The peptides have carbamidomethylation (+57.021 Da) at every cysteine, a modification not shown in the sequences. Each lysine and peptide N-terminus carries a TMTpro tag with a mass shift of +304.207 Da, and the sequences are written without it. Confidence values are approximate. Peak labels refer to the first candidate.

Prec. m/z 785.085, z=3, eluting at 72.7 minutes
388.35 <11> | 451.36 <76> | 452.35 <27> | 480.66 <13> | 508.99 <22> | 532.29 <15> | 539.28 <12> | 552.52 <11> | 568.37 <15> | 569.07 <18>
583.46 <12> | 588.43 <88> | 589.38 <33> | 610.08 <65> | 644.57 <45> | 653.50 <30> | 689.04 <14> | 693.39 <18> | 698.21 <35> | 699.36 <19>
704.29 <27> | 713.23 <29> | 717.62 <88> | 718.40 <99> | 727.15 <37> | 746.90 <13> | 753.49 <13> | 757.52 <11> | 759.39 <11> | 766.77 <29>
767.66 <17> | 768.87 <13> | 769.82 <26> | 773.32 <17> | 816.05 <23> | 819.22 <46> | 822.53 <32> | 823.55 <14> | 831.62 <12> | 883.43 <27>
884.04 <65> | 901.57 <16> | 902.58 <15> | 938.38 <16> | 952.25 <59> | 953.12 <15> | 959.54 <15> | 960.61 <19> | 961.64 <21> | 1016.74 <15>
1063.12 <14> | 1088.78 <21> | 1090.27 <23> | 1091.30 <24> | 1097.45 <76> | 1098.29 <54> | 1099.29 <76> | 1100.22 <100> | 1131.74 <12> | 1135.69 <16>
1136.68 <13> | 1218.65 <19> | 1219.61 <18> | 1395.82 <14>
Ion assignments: 451.36 = y1+ +K | 588.43 = y2+ +H | 717.62 = y3+ +E | 901.57 = y5+ +LA | 1135.69 = y7+ +SF | 568.37 = y7++ | 698.21 = y10++ +GSD | 766.77 = y11++ +H | 693.39 = b3+ +FLQ | 822.53 = b4+ +E | 959.54 = b5+ +H | 1016.74 = b6+ +G | 508.99 = b6++ | 552.52 = b7++ +S | 1218.65 = b8+ +D | 610.08 = b8++ | 653.50 = b9++ +S | 727.15 = b10++ +F | 819.22 = b12++ +LA | 883.43 = b13++ +E | 952.25 = b14++ +H | 689.04 = y10-H2O++ | 644.57 = b9-H2O++ | 589.38 = y2+ 13C | 823.55 = b4+ 13C | 1136.68 = y7+ 13C | 1219.61 = b8+ 13C
Possible identities:
1. FLQEHGSDSFLAEHK - 0.99
Mods: only the fixed ones; Chemical formula: C94[13C]14H163N23[15N]4O31; Monoisotopic mass: 2352.2359 Da; Share of listed intensity explained: 47%; Source protein: Peptidyl-prolyl cis-trans isomerase FKBP3 (FKBP3, Q00688); Location: 28-42; Species: Homo sapiens; Neutral mass: 2352.233 Da; Order not fixed by the main ion series: F1-Q3, L11-A12

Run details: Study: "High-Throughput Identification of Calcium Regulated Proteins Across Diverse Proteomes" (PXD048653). Organism of origin: Homo sapiens. Conditions of this sample: strain: HEK293T; material: cell lysate, soluble fraction after heating; treatment: thermal gradient 42-62 °C (PISA); fraction: 3. Peptides were generated by digestion with trypsin. Fragmentation by CID; spectra measured on Orbitrap Eclipse. Low-resolution MS/MS; allow 0.5 m/z on fragment masses.